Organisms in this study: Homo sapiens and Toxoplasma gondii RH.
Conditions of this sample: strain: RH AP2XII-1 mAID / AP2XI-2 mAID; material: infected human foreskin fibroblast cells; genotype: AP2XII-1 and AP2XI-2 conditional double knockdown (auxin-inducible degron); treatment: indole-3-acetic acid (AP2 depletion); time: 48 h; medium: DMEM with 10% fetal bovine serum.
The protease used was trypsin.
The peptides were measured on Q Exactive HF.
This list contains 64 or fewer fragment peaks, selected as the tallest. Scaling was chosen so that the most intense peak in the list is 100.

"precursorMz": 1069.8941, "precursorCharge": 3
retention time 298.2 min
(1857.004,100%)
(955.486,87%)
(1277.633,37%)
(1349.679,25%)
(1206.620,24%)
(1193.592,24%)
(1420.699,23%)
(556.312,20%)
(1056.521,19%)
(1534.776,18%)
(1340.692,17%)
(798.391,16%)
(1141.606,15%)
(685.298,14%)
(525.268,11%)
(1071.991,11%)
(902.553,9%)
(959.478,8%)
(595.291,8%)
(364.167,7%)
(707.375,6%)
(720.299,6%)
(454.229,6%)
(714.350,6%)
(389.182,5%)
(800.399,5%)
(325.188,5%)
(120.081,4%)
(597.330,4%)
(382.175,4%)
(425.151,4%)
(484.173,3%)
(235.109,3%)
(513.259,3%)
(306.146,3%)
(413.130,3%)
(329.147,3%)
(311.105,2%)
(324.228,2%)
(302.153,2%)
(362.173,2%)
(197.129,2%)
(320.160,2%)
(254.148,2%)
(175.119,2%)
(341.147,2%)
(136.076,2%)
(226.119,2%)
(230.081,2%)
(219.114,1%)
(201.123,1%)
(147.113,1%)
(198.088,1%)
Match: FSFATPVQEAC(+57.02)IPLLLAGVHTPGSSAPGASPK (confidence 90%)
Modifications: carbamidomethylation on C11; Calculated monoisotopic mass: 3206.6434 Da; Mass error: +5.3 ppm; Matched intensity: 62%; Protein match: ATP-dependent RNA helicase (BN1205_043730, B9QF64); Order not shown by the fragments: F1-S2, A4-I12, P13-L16, G18-V19, P22-A26, P27-P31
Ions assigned:
120.081: immonium F
147.113: y1
197.129: int PV
219.114: int FA
226.119: int APG
235.109: b2
306.146: int SFA
320.160: int FAT
324.228: int IPL
325.188: int PVQ
329.147: int QEA
364.167: b3-H2O
382.175: b3
454.229: int PVQE
525.268: int PVQEA
556.312: y6
685.298: int PVQEAC(+57.02)
955.486: y11
1056.521: y12
1193.592: y13
1349.679: y15
1420.699: y16
1857.004: y20